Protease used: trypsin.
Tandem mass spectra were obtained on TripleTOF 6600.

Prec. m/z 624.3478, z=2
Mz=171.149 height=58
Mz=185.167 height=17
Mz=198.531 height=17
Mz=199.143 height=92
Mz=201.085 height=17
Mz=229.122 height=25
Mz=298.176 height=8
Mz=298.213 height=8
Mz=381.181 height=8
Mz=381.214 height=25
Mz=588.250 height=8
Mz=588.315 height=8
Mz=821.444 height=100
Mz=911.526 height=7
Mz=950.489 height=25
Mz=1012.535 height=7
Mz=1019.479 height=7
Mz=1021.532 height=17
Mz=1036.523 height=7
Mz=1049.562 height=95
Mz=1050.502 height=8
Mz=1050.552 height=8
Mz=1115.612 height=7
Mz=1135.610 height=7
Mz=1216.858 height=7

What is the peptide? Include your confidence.
VVVEPETISFK
Certainty: 0.99

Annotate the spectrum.
a2 at 171.149 | b2 at 199.143 | y5++ at 298.176 | b3 at 298.213 | y3 at 381.214 | y7 at 821.444 | y8 at 950.489 | y9 at 1049.562

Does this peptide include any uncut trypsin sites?
None.

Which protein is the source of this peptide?
Subtilisin-like protease SBT1.7 (LOC101490058, A0A1S2Y446), residues 714 to 724.

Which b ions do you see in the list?
b2 and b3.